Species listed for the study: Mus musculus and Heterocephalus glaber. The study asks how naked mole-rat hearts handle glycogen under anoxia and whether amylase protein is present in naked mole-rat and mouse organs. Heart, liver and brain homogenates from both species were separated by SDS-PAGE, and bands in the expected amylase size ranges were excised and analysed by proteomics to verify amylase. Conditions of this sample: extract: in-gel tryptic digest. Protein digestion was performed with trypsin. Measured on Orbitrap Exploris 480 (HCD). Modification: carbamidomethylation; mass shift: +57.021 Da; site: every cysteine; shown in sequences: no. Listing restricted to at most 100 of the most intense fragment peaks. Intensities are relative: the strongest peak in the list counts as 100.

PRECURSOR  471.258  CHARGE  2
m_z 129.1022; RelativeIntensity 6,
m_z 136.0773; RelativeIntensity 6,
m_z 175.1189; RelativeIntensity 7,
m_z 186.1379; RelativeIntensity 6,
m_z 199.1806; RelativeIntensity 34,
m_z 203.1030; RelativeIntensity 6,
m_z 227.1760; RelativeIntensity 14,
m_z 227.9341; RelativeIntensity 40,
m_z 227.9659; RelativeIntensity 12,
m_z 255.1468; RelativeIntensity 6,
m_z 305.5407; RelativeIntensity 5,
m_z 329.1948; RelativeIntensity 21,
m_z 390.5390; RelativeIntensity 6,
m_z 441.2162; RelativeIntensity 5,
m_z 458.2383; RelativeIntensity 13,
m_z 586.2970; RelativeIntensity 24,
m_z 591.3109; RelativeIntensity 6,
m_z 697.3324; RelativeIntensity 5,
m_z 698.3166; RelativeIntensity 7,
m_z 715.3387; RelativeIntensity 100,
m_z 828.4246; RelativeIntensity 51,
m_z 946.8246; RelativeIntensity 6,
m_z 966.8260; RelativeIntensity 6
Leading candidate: ILEQEGPR (high)
Modifications: none
Bonds covered: 6 of 7
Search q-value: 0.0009
Neutral mass: 940.501 Da
Fragment matches: 175.1189 = y1, 199.1806 = a2, 227.1760 = b2, 255.1468 = y2-NH3, 329.1948 = y3, 441.2162 = y4-NH3, 458.2383 = y4, 586.2970 = y5, 697.3324 = y6-H2O, 698.3166 = y6-NH3, 715.3387 = y6, 828.4246 = y7